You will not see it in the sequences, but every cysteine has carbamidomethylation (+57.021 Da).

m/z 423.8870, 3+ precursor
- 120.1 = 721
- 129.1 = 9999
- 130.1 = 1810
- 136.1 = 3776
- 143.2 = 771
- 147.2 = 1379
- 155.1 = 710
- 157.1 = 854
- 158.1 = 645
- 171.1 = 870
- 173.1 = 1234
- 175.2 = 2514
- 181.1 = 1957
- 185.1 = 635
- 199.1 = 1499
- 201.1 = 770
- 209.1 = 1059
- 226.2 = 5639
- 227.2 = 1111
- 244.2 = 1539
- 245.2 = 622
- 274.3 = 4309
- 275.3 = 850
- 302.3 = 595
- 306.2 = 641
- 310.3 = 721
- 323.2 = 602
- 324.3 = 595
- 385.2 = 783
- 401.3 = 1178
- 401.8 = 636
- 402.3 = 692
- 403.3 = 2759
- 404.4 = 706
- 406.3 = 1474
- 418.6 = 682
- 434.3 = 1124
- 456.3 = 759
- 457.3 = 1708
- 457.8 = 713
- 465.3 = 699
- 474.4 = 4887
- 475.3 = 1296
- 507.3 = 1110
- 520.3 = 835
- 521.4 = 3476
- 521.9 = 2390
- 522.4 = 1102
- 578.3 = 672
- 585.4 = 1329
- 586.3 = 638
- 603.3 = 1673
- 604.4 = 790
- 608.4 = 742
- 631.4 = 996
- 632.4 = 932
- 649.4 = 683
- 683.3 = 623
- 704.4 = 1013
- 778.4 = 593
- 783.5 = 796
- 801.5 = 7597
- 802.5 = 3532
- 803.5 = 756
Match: TYRVYLDDPK
Match probability: 80%
Next best: something else (20%)
Matched peaks:
y1-H2O	129.1
imm. Y	136.1
y1	147.2
y2-H2O	226.2
y2	244.2
b3-H2O	403.3
b3-H2O isotope	404.4
y4-NH3	457.3
y4	474.4
y4 isotope	475.3
b4	520.3
b5	683.3

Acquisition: Material from Nitrosopumilus maritimus SCM1 was analysed. The sample: strain: SCM1; material: whole cells; medium: trace metal clean medium with 1 mM ammonia. Proteolysis: trypsin. Spectrometer: Orbitrap Fusion. Low-resolution MS/MS; allow 0.5 m/z on fragment masses.